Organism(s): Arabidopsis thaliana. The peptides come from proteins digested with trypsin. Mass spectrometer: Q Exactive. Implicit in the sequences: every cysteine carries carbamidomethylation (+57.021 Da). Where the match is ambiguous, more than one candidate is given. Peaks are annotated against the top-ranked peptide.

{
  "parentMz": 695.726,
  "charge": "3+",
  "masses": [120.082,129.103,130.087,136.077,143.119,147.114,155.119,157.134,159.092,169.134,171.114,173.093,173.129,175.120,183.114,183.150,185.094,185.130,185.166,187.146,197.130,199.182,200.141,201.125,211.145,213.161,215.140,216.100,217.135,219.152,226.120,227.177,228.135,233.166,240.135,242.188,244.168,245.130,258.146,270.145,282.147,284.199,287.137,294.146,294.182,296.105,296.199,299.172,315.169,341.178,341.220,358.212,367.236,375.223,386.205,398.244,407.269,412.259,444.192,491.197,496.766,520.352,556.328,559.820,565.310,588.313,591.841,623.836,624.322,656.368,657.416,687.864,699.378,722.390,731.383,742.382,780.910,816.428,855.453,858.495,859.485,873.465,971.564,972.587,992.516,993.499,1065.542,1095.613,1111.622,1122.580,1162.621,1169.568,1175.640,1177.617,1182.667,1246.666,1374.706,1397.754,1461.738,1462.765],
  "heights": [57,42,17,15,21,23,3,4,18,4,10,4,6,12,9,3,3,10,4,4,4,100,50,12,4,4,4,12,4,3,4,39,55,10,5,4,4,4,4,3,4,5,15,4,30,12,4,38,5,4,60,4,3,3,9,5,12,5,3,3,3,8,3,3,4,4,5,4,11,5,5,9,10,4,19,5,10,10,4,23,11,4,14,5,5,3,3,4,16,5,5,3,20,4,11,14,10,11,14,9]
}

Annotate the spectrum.
147.114	y1 +K
294.182	y2 +F
407.269	y3 +L
520.352	y4 +L
657.416	y5 +H
858.495	y7 +SN
971.564	y8 +I
1175.640	y10 +GM[Oxidation]
588.313	y10²⁺
1246.666	y11 +A
623.836	y11²⁺
1374.706	y13 +GA
687.864	y13²⁺
1461.738	y14 +S
731.383	y14²⁺
780.910	y15²⁺ +V
816.428	y16²⁺ +A
227.177	b2 +LI
341.220	b3 +N
129.103	y1-H2O
130.087	y1-NH3
1182.667	y11-CH4SO
591.841	y11-CH4SO²⁺
1397.754	y14-CH4SO
699.378	y14-CH4SO²⁺
199.182	a2
143.119	internal-AV-CO
157.134	internal-IA-CO
171.114	internal-AV
173.129	internal-IS-CO
183.114	internal-IS-H2O
185.130	internal-IA
200.141	internal-IN-CO
201.125	internal-IS
216.100	internal-SGA
228.135	internal-IN
240.135	internal-AVS-H2O
258.146	internal-AVS
284.199	internal-IAV
287.137	internal-SGAA
299.172	internal-NIA
315.169	internal-ISN
398.244	internal-NIAV
412.259	internal-INIA
120.082	imm(F)

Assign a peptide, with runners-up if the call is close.
LINIAVSGAAGM[Oxidation]ISNHLLFK (99%)

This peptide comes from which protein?
Malate dehydrogenase [NADP], chloroplastic (At5g58330, Q8H1E2), residues 99 to 118; number of other genes with the same peptide: 1.

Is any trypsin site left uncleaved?
There are none.

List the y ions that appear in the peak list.
y1, y2, y3, y4, y5, y7, y8, y10, y11, y13, y14, y15 and y16.

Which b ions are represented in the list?
b2 and b3.